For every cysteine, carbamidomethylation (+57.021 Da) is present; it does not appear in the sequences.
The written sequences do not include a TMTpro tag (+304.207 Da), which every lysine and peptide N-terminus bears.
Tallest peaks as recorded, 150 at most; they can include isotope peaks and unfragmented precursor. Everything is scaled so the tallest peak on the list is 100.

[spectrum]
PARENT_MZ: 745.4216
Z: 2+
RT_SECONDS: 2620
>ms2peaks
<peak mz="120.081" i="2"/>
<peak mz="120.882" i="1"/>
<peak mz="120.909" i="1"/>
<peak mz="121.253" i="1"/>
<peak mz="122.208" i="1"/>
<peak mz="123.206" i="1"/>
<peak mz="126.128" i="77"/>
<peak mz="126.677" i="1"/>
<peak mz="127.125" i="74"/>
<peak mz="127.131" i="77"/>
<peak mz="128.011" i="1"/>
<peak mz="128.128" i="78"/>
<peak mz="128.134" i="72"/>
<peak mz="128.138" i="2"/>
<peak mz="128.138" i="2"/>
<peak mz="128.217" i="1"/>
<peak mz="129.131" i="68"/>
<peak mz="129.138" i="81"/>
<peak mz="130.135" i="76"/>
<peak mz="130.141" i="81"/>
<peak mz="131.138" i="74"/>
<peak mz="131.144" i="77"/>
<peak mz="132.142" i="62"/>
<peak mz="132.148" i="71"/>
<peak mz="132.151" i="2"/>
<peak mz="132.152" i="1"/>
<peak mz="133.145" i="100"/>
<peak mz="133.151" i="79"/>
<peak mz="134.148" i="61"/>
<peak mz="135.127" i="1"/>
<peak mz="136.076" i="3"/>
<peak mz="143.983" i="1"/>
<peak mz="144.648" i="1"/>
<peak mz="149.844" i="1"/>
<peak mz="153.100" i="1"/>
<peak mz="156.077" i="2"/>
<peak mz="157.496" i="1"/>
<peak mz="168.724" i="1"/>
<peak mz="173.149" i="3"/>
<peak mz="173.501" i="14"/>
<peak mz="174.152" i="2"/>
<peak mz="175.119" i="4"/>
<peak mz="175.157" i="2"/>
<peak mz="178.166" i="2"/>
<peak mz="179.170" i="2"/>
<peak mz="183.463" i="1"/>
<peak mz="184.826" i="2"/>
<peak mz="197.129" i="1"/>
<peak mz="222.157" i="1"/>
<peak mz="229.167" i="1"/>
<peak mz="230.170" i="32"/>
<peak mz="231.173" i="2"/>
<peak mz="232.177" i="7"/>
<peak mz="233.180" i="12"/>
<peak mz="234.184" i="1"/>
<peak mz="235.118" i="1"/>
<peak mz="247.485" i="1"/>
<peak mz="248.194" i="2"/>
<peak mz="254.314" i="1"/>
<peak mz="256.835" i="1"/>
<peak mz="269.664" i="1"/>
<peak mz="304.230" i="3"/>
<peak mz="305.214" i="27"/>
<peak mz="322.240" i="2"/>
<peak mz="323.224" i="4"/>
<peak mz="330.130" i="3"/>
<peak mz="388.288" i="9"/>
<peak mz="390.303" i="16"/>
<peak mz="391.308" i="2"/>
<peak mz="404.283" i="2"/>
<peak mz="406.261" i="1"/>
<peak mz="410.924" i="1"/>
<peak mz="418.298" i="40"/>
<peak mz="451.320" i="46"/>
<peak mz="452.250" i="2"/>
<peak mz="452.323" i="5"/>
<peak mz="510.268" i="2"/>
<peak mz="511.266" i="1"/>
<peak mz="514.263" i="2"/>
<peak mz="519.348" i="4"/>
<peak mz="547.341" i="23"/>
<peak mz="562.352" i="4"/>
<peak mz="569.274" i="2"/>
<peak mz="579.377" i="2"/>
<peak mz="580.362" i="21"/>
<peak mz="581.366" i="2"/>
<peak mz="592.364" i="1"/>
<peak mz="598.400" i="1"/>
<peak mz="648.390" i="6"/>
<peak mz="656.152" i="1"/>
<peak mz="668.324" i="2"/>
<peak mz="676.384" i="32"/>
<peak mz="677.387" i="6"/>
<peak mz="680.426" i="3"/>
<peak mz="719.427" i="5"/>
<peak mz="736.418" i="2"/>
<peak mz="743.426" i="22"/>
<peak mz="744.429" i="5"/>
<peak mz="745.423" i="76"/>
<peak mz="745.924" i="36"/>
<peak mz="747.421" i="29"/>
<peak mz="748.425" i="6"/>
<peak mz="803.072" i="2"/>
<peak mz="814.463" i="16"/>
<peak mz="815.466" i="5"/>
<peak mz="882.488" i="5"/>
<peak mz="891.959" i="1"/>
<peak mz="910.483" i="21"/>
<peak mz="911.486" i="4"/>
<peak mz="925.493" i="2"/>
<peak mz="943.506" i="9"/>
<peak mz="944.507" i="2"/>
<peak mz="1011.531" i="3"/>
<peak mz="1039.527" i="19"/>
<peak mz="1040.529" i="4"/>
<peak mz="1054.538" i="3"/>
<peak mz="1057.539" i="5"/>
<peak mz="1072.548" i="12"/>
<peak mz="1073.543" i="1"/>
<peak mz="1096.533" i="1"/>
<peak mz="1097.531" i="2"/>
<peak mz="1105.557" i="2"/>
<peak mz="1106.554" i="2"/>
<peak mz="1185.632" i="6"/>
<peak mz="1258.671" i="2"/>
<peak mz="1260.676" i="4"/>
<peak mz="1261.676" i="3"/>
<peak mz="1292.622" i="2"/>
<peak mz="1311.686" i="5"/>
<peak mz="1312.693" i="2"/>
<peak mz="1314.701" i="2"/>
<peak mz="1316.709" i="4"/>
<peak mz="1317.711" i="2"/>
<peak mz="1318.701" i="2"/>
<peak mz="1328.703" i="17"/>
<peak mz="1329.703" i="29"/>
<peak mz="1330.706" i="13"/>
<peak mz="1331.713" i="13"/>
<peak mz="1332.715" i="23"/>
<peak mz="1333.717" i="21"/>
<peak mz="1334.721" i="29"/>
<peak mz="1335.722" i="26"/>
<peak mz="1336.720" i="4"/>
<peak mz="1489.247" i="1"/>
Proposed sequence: LEEAYEK (moderate) / IEEAYEK (very weak)
These differ only by I and L, which have the same mass.
Peak assignments, assuming the first: 451.320 [y1], 580.362 [y2], 743.426 [y3], 814.463 [y4], 943.506 [y5], 1072.548 [y6], 418.298 [b1], 547.341 [b2], 676.384 [b3], 747.421 [b4], 910.483 [b5], 1039.527 [b6], 562.352 [y2-H2O], 925.493 [y5-H2O], 1054.538 [y6-H2O], 390.303 [a1], 519.348 [a2], 648.390 [a3], 719.427 [a4], 882.488 [a5], 1011.531 [a6], 736.418 [p-H2O^2], 745.423 [p^2], 330.130 [int EEA], 136.076 [imm Y], 305.214 [tag ion], 126.128 [reporter], 127.125 [reporter], 127.131 [reporter], 128.128 [reporter], 128.134 [reporter], 128.138 [reporter], 128.138 [reporter], 129.131 [reporter], 129.138 [reporter], 130.135 [reporter], 130.141 [reporter], 131.138 [reporter], 131.144 [reporter], 132.142 [reporter], 132.148 [reporter], 132.151 [reporter], 132.152 [reporter], 133.145 [reporter], 133.151 [reporter], 134.148 [reporter], 391.308 [a1 iso1], 452.323 [y1 iso1], 581.366 [y2 iso1], 677.387 [b3 iso1], 744.429 [y3 iso1], 745.924 [p^2 iso1], 748.425 [b4 iso1], 815.466 [y4 iso1], 911.486 [b5 iso1], 944.507 [y5 iso1], 1040.529 [b6 iso1], 1073.543 [y6 iso1]

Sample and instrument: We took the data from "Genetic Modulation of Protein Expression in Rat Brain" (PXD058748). The biological material was derived from Rattus norvegicus. Recorded for this sample: material: whole brain. The digest was prepared with trypsin. The mass spectrometer used was Orbitrap Fusion, with HCD as the fragmentation method.